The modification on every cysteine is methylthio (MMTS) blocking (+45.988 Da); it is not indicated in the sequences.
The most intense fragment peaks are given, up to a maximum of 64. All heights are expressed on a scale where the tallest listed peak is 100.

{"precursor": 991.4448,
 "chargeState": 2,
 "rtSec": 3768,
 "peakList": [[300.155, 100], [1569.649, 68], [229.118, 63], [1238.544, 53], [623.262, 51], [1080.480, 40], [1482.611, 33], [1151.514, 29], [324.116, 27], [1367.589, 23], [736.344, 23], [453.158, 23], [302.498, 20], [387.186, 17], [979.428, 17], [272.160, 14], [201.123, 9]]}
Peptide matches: {"IDALSDESATNEIGIECR": "very high"}
Modified residues: only the fixed ones
Monoisotopic mass: 1980.8769 Da
Precursor error: -0.9 ppm
Matched intensity: 97%
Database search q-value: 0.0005
Protein: Nop domain-containing protein (nol-58, O45012)
Protein's organism: Caenorhabditis elegans
Order not shown by the fragments: I1-D2, N11-E12, G14-I15, C17-R18
Fragment annotation: a2 at 201.123 | b2 at 229.118 | a3 at 272.160 | b3 at 300.155 | y2 at 324.116 | internal DALS at 387.186 | y3 at 453.158 | y5 at 623.262 | y6 at 736.344 | y8 at 979.428 | y9 at 1080.480 | y10 at 1151.514 | y11 at 1238.544 | y12 at 1367.589 | y13 at 1482.611 | y14 at 1569.649

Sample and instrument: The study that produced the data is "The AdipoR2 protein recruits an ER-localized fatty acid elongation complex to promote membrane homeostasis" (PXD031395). The study covers Caenorhabditis elegans and Homo sapiens. Sample details: material: whole worms; genotype: HA::PAQR-2 (endogenous tag); extract: anti-HA immunoprecipitate; method: Q Exactive HF, HCD. Digestion: trypsin. For these spectra the fragmentation method was HCD.